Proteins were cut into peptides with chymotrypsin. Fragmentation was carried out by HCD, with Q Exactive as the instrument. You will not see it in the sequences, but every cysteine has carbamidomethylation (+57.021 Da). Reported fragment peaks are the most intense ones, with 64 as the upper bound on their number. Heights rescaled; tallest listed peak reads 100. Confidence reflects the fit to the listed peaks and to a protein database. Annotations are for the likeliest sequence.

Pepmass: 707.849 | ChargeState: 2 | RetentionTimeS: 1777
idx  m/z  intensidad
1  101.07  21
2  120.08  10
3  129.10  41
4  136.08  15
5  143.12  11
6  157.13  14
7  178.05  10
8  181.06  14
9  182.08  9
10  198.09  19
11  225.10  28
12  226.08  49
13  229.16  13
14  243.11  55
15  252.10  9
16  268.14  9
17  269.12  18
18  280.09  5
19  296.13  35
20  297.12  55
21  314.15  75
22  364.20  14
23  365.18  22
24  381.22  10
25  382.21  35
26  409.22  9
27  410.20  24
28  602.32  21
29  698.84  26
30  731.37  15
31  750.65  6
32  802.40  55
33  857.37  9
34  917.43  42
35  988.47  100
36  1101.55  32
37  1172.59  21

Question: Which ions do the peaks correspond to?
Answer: 988.47 y9; 314.15 b3; 297.12 b3-NH3; 243.11 b2; 802.40 y7; 226.08 b2-NH3; 917.43 y8; 296.13 b3-H2O; 1101.55 y10; 225.10 b2-H2O; 698.84 precursor-H2O++; 410.20 b4-NH3; 101.07 a1; 1172.59 y11; 602.32 y5; 731.37 y6; 409.22 b4-H2O

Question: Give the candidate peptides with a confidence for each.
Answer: QNAIADAEQRGEL
Match confidence: 99%

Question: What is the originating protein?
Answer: Keratin, type II cytoskeletal 5 (KRT5, P13647, Homo sapiens), residues 411 to 423.